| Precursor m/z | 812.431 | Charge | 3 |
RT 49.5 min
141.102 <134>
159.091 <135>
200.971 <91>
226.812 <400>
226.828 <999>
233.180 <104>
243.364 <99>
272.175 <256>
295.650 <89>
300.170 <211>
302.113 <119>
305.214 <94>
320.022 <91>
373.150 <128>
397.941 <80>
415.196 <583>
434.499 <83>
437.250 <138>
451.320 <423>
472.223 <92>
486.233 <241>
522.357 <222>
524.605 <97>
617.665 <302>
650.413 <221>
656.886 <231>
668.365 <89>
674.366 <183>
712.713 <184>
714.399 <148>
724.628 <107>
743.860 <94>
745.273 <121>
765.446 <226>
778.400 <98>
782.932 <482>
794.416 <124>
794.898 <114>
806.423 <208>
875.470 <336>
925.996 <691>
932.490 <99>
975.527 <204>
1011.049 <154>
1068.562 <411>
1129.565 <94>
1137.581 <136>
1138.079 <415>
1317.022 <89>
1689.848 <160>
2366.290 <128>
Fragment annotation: 451.320 [y1+], 522.357 [y2+], 650.413 [y3+], 765.446 [y4+], 656.886 [y6++], 714.399 [y7++], 782.932 [y8++], 875.470 [y10++], 925.996 [y11++], 975.527 [y12++], 1011.049 [y13++], 674.366 [y13+++], 1068.562 [y14++], 712.713 [y14+++], 300.170 [b2+], 415.196 [b3+], 486.233 [b4+], 272.175 [a2+], 806.423 [prec-H2O+++], 302.113 [internal WD], 373.150 [internal WDA], 159.091 [imm(W)], 305.214 [intact tag]
Ranked matches: {"LWDAVTGQHDK[TMTpro]DDQAK[TMTpro]": "firm"}
PTMs: a TMTpro tag on K11 and a TMTpro tag on K16; Elemental formula: C94[13C]14H169N25[15N]4O34; Calculated mass: 2434.2738 Da; Bonds covered: 12 of 15; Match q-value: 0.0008; Observed mass: 2434.271 Da

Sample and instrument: The proteins had been digested by trypsin. Measurements were performed with Orbitrap Fusion Lumos as the instrument.